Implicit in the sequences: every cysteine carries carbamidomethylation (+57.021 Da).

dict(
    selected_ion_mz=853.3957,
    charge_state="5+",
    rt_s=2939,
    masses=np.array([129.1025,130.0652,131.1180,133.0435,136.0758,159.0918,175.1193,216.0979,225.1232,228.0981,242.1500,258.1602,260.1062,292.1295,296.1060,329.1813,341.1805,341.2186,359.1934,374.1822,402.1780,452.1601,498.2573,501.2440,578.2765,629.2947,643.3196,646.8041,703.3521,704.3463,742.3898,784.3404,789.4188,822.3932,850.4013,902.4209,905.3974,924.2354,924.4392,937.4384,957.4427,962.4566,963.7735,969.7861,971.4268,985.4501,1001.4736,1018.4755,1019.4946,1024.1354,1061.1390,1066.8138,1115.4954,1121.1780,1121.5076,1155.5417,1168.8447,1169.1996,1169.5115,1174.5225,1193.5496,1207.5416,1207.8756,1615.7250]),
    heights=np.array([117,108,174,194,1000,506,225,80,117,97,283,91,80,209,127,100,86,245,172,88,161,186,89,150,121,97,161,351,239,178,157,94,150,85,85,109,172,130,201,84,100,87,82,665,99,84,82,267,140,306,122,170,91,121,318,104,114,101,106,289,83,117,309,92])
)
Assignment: IQSGAWVCYQYPGYRGYQYILECDHHGGDYKHWR
How sure: firm, 99%
Molecular formula: C194H264N54O53S2
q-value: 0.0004
Protein match: Beta-crystallin A3 (CRYBA1, P05813)
Location: 163-196
Protein's organism: Homo sapiens
Annotation: 136.08 -> Imm-Y, 969.79 -> y23³⁺, 159.09 -> Imm-W, 646.80 -> y10²⁺, 1121.51 -> y26³⁺ 13C, 1207.88 -> y28³⁺ 13C, 1024.14 -> y24³⁺, 1174.52 -> y27³⁺, 242.15 -> b2, 1018.48 -> y8, 175.12 -> y1, 292.13 -> int(YQ), 133.04 -> Imm-C(cam), 452.16 -> int(CYQ), 905.40 -> y14²⁺, 1066.81 -> y25³⁺, 643.32 -> b6, 402.18 -> int(SGAW), 742.39 -> b7, 789.42 -> y5, 578.28 -> y9²⁺, 1121.18 -> y26³⁺, 225.12 -> b2-NH3, 1207.54 -> y28³⁺, 902.42 -> b8, 1155.54 -> y9, 329.18 -> b3, 784.34 -> y12²⁺, 498.26 -> y3, 937.44 -> y22³⁺, 1193.55 -> b10, 1001.47 -> y8-NH3, 260.11 -> int(VC), 216.10 -> int(QS)

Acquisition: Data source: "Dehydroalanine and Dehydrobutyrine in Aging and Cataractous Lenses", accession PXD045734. Sample species: Homo sapiens. Recorded for this sample: material: lens fiber cells; extract: urea-soluble fraction; lens region: inner nucleus. Peptides were generated by digestion with trypsin. Acquisition: HCD on Q Exactive.